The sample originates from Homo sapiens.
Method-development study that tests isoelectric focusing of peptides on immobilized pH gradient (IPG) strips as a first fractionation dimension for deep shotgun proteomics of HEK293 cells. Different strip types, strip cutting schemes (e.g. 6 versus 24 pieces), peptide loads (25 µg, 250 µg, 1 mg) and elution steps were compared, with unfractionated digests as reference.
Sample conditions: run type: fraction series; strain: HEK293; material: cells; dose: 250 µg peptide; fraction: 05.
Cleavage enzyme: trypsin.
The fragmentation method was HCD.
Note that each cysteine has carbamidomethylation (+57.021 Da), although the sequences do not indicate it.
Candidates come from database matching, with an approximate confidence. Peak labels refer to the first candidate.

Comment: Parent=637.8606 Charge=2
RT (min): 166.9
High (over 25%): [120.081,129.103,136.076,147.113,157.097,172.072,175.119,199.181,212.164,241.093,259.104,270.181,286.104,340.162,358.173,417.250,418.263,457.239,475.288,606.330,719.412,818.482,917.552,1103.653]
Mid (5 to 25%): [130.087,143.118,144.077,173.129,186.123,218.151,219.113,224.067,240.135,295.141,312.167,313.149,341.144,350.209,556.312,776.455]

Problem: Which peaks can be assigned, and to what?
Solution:
  147.11 y1
  218.15 y2
  418.26 y4
  475.29 y5
  606.33 y6
  719.41 y7
  818.48 y8
  917.55 y9
  1103.65 y11
  172.07 b1
  259.10 b2
  358.17 b3
  457.24 b4
  556.31 b5
  129.10 y1-18
  130.09 y1-17
  241.09 b2-18
  340.16 b3-18
  341.14 b3-17
  144.08 a1

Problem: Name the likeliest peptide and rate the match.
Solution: [Carbamyl]-QSVVVLMGSLAK [confident, 99%]

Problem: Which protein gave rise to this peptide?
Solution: Stalled ribosome sensor GCN1 (GCN1, Q92616), residues 1317 to 1328.

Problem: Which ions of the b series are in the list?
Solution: b1, b2, b3, b4 and b5.

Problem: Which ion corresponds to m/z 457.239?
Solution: Assignment for m/z 457.239: b4, i.e. the first 4 residues (QSVV), charge 1+.

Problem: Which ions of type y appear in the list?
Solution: y1, y2, y4, y5, y6, y7, y8, y9 and y11.